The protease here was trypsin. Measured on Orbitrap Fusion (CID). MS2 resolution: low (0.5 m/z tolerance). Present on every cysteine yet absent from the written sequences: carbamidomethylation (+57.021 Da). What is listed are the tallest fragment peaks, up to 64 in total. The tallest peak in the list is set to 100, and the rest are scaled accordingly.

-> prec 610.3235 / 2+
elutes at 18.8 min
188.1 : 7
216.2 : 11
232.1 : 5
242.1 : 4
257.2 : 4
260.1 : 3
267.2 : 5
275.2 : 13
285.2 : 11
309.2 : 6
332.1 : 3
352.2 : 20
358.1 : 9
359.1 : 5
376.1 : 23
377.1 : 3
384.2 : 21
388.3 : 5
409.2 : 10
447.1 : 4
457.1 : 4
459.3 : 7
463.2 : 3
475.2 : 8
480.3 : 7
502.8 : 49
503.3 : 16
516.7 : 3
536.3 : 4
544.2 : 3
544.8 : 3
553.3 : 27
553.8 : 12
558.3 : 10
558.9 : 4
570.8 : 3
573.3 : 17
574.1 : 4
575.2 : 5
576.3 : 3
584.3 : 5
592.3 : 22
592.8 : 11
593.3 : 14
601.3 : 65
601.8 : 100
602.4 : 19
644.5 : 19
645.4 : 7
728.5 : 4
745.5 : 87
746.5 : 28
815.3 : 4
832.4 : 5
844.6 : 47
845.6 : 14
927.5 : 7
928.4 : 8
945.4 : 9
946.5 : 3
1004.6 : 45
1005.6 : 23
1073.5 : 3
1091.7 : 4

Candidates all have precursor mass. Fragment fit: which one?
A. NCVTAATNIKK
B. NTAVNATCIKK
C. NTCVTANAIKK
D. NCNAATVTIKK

Answer: C, NTCVTANAIKK.

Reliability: 99%
Fragment annotation: 275.2 -> y2 +KK; 388.3 -> y3 +I; 459.3 -> y4 +A; 573.3 -> y5 +N; 644.5 -> y6 +A; 745.5 -> y7 +T; 844.6 -> y8 +V; 1004.6 -> y9 +C; 502.8 -> y9++; 553.3 -> y10++ +T; 216.2 -> b2 +NT; 376.1 -> b3 +C; 475.2 -> b4 +V; 576.3 -> b5 +T; 832.4 -> b8 +ANA; 945.4 -> b9 +I; 1073.5 -> b10 +K; 257.2 -> y2-H2O; 728.5 -> y7-NH3; 358.1 -> b3-H2O; 457.1 -> b4-H2O; 558.3 -> b5-H2O; 815.3 -> b8-NH3; 927.5 -> b9-H2O; 928.4 -> b9-NH3; 188.1 -> a2; 447.1 -> a4; 601.3 -> parent-H2O++; 377.1 -> b3 isotope; 645.4 -> y6 isotope; 746.5 -> y7 isotope; 845.6 -> y8 isotope; 946.5 -> b9 isotope; 1005.6 -> y9 isotope